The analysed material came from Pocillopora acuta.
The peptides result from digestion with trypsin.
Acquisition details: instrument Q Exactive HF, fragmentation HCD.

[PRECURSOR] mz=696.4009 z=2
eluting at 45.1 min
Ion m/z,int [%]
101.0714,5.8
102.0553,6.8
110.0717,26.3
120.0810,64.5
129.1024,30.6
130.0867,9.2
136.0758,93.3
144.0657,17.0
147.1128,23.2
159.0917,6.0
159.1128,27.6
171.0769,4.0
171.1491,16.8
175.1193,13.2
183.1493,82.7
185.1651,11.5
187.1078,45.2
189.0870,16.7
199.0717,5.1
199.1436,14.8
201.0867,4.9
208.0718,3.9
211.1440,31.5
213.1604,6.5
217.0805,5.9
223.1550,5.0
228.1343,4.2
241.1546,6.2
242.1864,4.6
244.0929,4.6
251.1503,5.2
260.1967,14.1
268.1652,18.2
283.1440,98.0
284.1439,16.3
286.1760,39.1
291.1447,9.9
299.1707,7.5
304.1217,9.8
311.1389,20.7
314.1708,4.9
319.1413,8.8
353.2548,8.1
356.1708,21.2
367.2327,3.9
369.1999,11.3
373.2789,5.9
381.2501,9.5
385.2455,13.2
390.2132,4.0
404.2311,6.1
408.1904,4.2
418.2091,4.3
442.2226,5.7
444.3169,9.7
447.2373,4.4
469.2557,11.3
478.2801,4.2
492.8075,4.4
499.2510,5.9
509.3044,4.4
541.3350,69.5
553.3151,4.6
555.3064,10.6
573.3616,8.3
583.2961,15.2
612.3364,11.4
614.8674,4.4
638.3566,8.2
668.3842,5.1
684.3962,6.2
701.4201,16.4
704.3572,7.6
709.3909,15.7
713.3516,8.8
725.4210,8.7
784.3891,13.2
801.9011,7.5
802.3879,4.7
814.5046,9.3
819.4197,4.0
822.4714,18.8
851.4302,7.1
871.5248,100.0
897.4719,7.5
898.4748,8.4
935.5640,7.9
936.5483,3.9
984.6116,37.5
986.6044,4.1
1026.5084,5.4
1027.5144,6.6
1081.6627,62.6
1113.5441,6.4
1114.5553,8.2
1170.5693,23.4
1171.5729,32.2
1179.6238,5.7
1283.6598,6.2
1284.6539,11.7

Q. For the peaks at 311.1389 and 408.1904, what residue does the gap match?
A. The gap comes to 97.0515. The residue that fits is proline (P), residue mass 97.0528.

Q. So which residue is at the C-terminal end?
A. Lysine (K).

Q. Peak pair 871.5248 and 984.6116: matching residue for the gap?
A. Peak-to-peak difference 113.0868; matches leucine or isoleucine (L/I), residue mass 113.0841.

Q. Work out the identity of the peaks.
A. y8 871.5248 | a2 283.1440 | immonium Y 136.0758 | internal PL-CO 183.1493 | y10 2+ 541.3350 | immonium F 120.0810 | y10 1081.6627 | y9 984.6116 | internal PL 211.1440 | y1-H2O 129.1024 | y1 147.1128 | b2 311.1389 | internal PLG 268.1652 | y6 701.4201 | y2 260.1967 | y4 444.3169 | internal PLGL 381.2501 | y7 814.5046 | y1-NH3 130.0867 | y5 573.3616 | internal GLQ 299.1707 | immonium E 102.0553 | y6-NH3 684.3962 | y3 373.2789 | immonium Q 101.0714 | internal EAL 314.1708 | internal EA 201.0867 | y2-H2O 242.1864 | y9 2+ 492.8075 | internal PLGLQ 509.3044 | y11 2+ 614.8674 | b3 408.1904

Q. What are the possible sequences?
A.
#1 YFPLGLQEALLK - 0.99
Likely also present: SVVVVGGGFLGSELAC[+57.0215]ALGHR/3 at m/z 695.70, with y1 175.1193 | b2 187.1078 | b3 286.1760 | y3 369.1999 | b4 385.2455 | y6 713.3516 | y7 784.3891 | y8 897.4719 | y9 1026.5084 | y10 1113.5441 | y11 1170.5693 | y12 1283.6598